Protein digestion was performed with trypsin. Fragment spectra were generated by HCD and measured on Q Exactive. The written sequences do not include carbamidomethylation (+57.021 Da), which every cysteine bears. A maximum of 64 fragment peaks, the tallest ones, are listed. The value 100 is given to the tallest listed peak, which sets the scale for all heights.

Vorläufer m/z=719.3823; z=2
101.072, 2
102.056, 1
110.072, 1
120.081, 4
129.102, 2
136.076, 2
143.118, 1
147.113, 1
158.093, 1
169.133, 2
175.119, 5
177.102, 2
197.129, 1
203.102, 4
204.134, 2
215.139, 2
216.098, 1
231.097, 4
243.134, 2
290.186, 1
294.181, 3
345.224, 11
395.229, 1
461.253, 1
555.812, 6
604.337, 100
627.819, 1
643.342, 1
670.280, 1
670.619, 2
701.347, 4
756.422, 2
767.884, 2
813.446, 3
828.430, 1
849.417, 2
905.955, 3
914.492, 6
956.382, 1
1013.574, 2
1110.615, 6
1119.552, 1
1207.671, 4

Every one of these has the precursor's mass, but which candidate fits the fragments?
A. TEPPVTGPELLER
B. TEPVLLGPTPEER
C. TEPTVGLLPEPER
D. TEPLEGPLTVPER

Which one? A, TEPPVTGPELLER. The counts of b and y ions that match are 9 for A, 6 for B, 6 for C and 6 for D.

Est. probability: 0.99
Annotation:
604.337 y(11) 2+
1110.615 y(10)
555.812 y(10) 2+
914.492 y(8)
175.119 y(1)
231.097 b(2)
203.102 a(2)
1207.671 y(11)
813.446 y(7)
294.181 int PPV
215.139 int EL-CO
756.422 y(6)
243.134 int EL
169.133 int PV-CO
102.056 imm. E
197.129 int PV
395.229 int PPVT
158.093 y(1)-NH3